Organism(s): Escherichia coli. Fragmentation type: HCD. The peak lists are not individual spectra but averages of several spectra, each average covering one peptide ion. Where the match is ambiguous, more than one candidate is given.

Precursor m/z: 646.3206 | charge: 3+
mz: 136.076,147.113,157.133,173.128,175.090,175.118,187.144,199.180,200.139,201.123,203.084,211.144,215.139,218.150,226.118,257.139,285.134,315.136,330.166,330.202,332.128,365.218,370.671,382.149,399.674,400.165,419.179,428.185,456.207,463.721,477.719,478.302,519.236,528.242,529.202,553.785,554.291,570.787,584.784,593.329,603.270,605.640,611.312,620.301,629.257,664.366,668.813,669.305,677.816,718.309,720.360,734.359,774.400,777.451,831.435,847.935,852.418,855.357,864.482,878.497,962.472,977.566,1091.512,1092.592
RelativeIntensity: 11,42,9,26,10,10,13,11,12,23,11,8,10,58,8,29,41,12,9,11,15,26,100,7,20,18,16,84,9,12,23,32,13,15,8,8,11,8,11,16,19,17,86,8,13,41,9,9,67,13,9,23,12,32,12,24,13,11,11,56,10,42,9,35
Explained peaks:
ion	m/z
y1	147.113
y2	218.150
y3	365.218
y4	478.302
y5	593.329
y6	664.366
y7	777.451
y8	878.497
y9	977.566
y10	1092.592
b2	285.134
b3	400.165
b4	529.202
y2-H2O	200.139
y2-NH3	201.123
b3-H2O	382.149
a2	257.139
Sequence: HFDEM[+57.0215]KDVTIADLFAK
Estimated confidence: 75%
Other candidates: HFDEMK[+57.0215]DVTIADLFAK (prob. 20%)
Organism: Escherichia coli